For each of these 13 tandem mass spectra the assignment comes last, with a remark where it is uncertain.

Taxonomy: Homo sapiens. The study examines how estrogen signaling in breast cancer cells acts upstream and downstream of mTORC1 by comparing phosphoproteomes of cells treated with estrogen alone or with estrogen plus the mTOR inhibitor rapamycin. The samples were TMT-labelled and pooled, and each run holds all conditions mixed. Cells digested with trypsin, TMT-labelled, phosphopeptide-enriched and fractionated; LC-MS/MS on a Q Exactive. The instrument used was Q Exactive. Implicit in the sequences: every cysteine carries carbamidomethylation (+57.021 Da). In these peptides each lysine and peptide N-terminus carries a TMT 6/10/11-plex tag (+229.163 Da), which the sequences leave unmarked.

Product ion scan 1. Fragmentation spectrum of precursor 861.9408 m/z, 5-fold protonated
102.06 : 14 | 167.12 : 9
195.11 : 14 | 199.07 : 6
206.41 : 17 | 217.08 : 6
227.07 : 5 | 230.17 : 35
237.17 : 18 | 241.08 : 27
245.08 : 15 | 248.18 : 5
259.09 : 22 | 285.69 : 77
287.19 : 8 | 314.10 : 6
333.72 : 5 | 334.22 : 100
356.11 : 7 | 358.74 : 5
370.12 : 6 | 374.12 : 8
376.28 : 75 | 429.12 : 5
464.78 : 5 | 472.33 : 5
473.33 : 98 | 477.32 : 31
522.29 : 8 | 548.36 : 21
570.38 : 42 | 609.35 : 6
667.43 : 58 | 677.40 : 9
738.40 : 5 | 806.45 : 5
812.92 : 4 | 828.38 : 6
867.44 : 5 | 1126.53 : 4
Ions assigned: -
Assignment: no reliable match

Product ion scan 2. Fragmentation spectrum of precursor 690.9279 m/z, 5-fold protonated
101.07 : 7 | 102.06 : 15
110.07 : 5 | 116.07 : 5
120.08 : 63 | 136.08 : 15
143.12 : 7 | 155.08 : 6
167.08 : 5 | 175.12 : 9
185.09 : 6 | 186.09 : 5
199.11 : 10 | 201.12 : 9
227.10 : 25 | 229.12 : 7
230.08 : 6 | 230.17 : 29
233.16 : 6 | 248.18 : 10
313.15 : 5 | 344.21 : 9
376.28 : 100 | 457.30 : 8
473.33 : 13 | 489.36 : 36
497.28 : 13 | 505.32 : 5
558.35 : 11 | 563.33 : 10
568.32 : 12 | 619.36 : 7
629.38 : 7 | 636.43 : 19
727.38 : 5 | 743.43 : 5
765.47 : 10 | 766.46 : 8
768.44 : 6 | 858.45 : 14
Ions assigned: -
Assignment: unassigned

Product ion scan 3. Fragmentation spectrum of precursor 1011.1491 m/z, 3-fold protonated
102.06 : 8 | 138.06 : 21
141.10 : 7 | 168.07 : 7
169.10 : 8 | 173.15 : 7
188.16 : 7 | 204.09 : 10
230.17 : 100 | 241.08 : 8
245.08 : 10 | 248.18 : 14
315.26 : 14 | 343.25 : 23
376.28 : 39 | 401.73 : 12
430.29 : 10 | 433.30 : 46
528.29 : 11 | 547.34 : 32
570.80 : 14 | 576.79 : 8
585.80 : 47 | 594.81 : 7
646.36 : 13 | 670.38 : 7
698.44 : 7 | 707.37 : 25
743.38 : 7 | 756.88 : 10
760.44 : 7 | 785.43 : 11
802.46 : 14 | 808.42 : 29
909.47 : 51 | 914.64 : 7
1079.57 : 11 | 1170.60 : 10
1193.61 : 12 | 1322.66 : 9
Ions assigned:
230.17 → whole tag
909.47 → y6
585.80 → b9-H3PO4^2
433.30 → y2
376.28 → y1
547.34 → y3
808.42 → y5
707.37 → y4
343.25 → b1
315.26 → a1
802.46 → b5
646.36 → b4
401.73 → b5^2
1193.61 → y9
785.43 → b5-NH3
1079.57 → y8
528.29 → b8-H3PO4^2
430.29 → b2
1170.60 → b9-H3PO4
756.88 → b13-H3PO4^2
1322.66 → y10
102.06 → imm. E
Assignment: LSSERPSS[Phospho]DGEGVVENGITTCNGK, possible; or LSSERPS[Phospho]SDGEGVVENGITTCNGK, possible
The fragments leave the site open.

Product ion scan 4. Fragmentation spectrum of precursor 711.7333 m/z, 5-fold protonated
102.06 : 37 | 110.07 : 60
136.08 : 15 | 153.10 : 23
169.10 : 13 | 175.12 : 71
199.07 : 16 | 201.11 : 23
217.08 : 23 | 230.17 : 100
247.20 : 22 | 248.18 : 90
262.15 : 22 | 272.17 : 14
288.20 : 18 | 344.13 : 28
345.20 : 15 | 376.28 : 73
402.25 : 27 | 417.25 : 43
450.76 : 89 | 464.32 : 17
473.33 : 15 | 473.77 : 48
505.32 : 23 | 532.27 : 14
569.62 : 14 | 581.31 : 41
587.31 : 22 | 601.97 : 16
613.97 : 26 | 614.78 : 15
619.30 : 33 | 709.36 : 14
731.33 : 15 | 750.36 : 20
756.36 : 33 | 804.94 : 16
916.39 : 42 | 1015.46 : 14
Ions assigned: -
Assignment: unidentified

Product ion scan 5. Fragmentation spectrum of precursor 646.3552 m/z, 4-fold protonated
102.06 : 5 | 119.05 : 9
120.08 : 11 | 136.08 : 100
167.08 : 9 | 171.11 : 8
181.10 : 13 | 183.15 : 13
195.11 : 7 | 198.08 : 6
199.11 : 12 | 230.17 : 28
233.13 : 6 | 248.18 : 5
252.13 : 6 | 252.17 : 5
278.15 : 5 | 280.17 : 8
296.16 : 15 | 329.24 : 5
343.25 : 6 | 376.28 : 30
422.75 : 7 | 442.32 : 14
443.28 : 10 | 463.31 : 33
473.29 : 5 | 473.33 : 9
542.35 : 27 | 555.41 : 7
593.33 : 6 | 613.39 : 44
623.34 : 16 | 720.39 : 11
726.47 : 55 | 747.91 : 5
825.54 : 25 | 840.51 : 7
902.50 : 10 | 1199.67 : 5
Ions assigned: -
Assignment: none found

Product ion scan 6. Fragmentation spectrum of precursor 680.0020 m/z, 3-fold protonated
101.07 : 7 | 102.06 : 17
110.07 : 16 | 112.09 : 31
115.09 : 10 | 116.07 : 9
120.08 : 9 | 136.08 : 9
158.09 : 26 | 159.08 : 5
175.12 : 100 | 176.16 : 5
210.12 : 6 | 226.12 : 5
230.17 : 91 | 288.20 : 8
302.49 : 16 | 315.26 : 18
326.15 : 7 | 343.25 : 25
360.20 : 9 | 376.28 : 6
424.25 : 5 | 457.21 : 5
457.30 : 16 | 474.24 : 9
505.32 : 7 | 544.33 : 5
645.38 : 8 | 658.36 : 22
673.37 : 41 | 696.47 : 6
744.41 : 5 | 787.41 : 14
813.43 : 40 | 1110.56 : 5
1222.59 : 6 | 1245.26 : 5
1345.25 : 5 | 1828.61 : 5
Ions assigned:
175.12 → y1
230.17 → whole tag
673.37 → b4
813.43 → b6-H3PO4
112.09 → imm. R-NH3
158.09 → y1-NH3
343.25 → b1
658.36 → y6
315.26 → a1
102.06 → imm. E
457.30 → b2
787.41 → y7
474.24 → y4
360.20 → y3
645.38 → a4
101.07 → imm. Q
457.21 → y4-NH3
1110.56 → y10-NH3
544.33 → b3
744.41 → b5
Assignment: LNSEAS[Phospho]PSREAINGQR, probable

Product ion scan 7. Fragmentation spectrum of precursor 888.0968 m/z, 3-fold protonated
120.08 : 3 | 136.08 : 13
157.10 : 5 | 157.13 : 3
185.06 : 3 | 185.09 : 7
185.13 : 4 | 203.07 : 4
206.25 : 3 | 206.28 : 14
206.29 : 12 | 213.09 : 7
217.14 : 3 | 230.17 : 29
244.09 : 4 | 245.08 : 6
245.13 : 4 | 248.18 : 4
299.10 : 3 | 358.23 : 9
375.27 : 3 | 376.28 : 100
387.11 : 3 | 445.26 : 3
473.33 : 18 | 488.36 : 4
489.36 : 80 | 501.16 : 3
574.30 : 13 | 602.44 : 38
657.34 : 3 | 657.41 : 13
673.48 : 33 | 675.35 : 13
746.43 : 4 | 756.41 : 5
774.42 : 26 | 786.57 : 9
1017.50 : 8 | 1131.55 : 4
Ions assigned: -
Assignment: no peptide assigned

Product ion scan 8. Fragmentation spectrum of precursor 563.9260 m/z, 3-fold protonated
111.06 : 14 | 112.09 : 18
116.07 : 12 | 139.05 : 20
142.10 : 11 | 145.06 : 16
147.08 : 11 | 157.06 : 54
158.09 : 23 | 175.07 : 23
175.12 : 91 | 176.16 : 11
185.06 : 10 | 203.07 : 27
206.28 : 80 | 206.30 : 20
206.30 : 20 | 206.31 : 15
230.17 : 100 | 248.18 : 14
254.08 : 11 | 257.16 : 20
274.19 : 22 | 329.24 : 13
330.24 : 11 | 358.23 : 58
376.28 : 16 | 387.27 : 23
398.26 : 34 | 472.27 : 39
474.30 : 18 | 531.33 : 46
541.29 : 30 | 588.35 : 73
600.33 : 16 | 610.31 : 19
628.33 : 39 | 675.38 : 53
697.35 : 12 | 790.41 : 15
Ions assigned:
230.17 → whole tag
175.12 → y1
588.35 → y6
358.23 → b1
157.06 → internal SS-H2O
675.38 → y7
531.33 → y5
472.27 → b2
628.33 → b4-H3PO4
541.29 → b3-H3PO4
203.07 → internal SD
175.07 → internal SS
158.09 → y1-NH3
387.27 → y3
274.19 → y2
257.16 → y2-NH3
474.30 → y4
112.09 → imm. R-NH3
145.06 → internal SG
790.41 → y8
330.24 → a1
147.08 → internal SS-CO
185.06 → internal SD-H2O
Assignment: QNS[Phospho]SSSDSGGSIVR, possible; or QNSS[Phospho]SSDSGGSIVR, unlikely; or QNSSSS[Phospho]DSGGSIVR, unlikely; or QNSSS[Phospho]SDSGGSIVR, unlikely
The fragments leave the site open.

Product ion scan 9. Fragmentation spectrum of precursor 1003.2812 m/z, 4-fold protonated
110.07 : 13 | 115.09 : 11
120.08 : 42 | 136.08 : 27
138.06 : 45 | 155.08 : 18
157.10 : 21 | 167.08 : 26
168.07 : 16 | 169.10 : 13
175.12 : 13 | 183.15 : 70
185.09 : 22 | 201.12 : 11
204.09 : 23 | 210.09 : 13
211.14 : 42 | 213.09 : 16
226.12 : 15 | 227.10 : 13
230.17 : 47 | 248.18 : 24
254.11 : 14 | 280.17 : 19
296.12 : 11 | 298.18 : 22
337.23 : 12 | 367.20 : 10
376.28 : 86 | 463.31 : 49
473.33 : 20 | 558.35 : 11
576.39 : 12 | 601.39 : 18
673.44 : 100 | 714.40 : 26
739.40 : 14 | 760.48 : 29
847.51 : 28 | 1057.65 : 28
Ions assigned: -
Assignment: no peptide assigned

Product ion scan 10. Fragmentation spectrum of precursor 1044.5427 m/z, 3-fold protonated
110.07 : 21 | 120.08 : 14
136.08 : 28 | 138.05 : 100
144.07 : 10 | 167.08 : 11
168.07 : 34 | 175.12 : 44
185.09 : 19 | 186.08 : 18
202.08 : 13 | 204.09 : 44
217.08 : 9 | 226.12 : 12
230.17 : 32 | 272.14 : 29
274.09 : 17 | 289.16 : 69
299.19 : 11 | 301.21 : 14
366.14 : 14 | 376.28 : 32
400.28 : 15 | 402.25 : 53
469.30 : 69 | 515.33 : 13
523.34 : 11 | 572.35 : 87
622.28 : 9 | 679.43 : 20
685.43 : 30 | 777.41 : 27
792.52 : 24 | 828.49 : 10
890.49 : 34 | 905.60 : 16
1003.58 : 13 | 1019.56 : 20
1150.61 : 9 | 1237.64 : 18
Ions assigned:
572.35 → y5
289.16 → y2
469.30 → b3-H3PO4
402.25 → y3
175.12 → y1
890.49 → b6
230.17 → whole tag
685.43 → y6
272.14 → y2-NH3
136.08 → imm. Y
777.41 → b5
792.52 → b6-H3PO4
1019.56 → y9
679.43 → b5-H3PO4
1237.64 → y11
905.60 → b7-H3PO4
400.28 → b2
301.21 → b1
202.08 → internal NS
1003.58 → b7
515.33 → y4
1150.61 → y10
217.08 → internal SE
Assignment: AVS[Phospho]PLLLTTTNSSEGLSMGNYIGLINR picked at isotope +1, confident

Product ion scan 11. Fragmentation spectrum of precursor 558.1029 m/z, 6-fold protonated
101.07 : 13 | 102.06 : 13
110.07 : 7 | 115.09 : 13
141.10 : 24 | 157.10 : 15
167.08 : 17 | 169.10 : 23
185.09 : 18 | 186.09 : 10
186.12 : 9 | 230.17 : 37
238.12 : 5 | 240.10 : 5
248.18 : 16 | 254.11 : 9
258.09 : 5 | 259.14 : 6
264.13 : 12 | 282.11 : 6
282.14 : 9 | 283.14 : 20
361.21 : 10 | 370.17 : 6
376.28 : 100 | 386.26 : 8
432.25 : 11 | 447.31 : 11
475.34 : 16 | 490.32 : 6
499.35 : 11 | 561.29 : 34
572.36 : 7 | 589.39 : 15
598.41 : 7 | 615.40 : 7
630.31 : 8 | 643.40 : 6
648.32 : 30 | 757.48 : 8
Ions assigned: -
Assignment: unidentified

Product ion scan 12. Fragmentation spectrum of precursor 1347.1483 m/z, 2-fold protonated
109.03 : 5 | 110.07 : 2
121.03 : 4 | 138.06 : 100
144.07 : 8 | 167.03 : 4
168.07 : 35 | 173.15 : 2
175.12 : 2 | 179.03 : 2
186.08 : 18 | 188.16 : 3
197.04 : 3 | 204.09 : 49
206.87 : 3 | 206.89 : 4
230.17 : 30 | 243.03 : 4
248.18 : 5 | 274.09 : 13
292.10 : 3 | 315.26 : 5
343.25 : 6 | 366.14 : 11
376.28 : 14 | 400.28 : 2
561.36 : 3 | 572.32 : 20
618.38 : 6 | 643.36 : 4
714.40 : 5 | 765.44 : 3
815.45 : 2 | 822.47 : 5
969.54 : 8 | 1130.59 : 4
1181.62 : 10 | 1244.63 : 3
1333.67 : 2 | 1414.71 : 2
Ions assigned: -
Assignment: none found

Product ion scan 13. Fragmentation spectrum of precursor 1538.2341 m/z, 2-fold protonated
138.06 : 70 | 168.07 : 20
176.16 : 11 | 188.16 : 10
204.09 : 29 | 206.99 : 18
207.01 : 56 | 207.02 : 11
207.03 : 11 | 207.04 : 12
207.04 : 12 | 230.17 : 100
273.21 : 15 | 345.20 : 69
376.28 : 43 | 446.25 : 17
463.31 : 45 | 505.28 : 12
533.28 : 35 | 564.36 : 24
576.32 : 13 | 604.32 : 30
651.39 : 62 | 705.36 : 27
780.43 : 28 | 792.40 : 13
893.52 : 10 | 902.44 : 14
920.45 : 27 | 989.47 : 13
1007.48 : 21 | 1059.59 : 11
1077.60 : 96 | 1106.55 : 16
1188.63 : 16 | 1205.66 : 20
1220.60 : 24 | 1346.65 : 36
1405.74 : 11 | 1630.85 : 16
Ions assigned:
230.17 → whole tag
1077.60 → y8
345.20 → b1
651.39 → y4
463.31 → y2
376.28 → y1
1346.65 → b12-H3PO4
533.28 → b3
604.32 → b4
780.43 → y5
705.36 → b5
920.45 → b7
1220.60 → b10
564.36 → y3
1007.48 → b8
1205.66 → y9
446.25 → b2
1106.55 → b9
1630.85 → y13
1188.63 → y9-NH3
902.44 → b7-H2O
989.47 → b8-H2O
792.40 → b6
576.32 → a4
505.28 → a3
1059.59 → y8-H2O
1405.74 → y11
893.52 → y6
Assignment: DTSATSQSVNGS[Phospho]PQAEQPSLESTSK picked at isotope +1, confident